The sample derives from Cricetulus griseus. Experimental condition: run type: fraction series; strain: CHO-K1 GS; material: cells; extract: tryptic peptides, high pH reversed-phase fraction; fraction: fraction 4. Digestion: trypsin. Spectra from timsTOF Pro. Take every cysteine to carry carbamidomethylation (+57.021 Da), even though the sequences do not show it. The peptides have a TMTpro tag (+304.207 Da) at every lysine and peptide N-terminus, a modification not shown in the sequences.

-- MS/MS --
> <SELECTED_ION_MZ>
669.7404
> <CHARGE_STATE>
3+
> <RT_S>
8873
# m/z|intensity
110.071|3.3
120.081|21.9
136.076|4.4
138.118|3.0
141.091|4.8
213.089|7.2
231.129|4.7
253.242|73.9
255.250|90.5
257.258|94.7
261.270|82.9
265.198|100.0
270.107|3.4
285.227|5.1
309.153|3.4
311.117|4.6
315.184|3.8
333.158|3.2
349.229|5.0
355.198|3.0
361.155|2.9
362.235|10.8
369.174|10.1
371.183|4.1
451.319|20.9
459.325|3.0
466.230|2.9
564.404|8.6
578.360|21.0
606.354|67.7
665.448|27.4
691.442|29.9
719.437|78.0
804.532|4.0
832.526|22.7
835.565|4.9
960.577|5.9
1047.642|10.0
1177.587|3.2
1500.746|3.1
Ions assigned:
451.319,y1 +K
564.404,y2 +L
665.448,y3 +T
835.565,y5 +GI
1047.642,y7 +PD
362.235,b1 +G
606.354,b3 +PF
719.437,b4 +L
832.526,b5 +I
960.577,b6 +Q
578.360,a3
691.442,a4
804.532,a5
270.107,internal PDG
120.081,imm F
Sequence: GPFLIQPDGITLK
Probability correct: 99%
Modified residues: only the fixed ones
Formula: C82[13C]14H157N17[15N]4O24
Monoisotopic mass: 2006.2061 Da
Precursor mass error: -3.4 ppm
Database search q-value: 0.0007
Observed mass: 2006.199 Da
Specificity: one end was not made by the enzyme